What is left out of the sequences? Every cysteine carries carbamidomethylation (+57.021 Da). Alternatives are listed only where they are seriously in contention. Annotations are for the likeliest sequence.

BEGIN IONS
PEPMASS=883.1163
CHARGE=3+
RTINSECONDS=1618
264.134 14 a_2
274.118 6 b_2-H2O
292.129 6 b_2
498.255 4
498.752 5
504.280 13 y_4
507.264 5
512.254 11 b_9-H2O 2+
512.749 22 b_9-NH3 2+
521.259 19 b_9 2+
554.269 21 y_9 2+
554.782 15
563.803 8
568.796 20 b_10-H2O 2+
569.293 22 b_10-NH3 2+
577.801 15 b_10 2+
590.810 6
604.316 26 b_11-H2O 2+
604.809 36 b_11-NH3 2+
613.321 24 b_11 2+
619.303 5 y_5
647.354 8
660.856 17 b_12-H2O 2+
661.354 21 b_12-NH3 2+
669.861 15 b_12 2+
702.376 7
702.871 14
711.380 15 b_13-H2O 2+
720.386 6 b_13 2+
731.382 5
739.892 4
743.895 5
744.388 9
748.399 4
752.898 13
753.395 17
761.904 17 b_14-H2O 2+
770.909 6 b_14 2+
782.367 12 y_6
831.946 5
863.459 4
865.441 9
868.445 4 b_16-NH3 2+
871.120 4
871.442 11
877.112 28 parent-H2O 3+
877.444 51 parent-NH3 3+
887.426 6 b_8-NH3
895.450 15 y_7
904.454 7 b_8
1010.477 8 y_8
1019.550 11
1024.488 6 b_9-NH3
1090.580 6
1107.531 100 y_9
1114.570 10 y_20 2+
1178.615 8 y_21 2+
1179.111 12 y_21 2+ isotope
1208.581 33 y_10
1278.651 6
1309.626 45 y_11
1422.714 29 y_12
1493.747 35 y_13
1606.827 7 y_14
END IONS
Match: QYKGEGIQHLALTTPDIYDTVER
How sure: very strong
Modifications: none
Chemical formula: C117H183N31O39
Precursor mass error: -0.7 ppm
Intensity explained: 81%
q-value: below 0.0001
Order not fixed by the main ion series: Q1-Y2, G4-Q8, T20-R23

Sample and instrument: Species: Myxococcus xanthus. Sample conditions: material: cells; treatment: biotin 100 µM and cephalexin 35 µg/ml; time: 4 h; medium: 1% CTT liquid medium; extract: streptavidin enrichment of biotinylated proteins, on-bead tryptic digest. Enzyme: trypsin. Run on Orbitrap Exploris 480, fragmented with HCD.